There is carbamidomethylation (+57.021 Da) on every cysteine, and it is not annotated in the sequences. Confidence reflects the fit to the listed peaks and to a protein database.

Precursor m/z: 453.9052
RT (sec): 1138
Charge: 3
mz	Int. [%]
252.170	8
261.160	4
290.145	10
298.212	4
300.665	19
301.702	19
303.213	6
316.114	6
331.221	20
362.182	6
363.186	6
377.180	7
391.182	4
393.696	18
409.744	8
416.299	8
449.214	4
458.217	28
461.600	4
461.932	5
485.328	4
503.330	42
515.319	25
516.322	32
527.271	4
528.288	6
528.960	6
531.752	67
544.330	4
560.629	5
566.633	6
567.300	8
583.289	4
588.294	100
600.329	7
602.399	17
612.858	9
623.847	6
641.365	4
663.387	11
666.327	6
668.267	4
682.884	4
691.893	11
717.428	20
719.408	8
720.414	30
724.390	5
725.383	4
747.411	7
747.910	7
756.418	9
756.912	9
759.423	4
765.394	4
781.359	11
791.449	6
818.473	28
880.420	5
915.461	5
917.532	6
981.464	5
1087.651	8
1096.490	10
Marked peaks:
| m/z | ion |
|---|---|
| 298.212 | b3 |
| 300.665 | y5^2 |
| 316.114 | internal EGE |
| 331.221 | y2 |
| 393.696 | y7^2 |
| 449.214 | y8-18^2 |
| 458.217 | y8^2 |
| 531.752 | y9^2 |
| 583.289 | y5-17 |
| 588.294 | y10^2 |
Matches: {"AILFEGEPGDRR": "confident, 99%"}
Chemical formula: C59H94N18O19; Precursor error: -0.4 ppm; Explained intensity: 35%; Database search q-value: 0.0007; Source protein: Acetyl-coenzyme A synthetase (acsA, Q1D984); Position in protein: 110-121; Species: Myxococcus xanthus; Neutral mass: 1358.694 Da; Cleavage: one end was not made by the enzyme; Stretches of unproven order: A1-I2, G6-E7, P8-D10

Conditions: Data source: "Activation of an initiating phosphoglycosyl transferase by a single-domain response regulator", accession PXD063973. Origin (species): Myxococcus xanthus DK 1622. Conditions of this sample: strain: DK1622 background; material: cells. The protease used was trypsin. The instrument in this experiment was Orbitrap Exploris 480; ions were fragmented by HCD.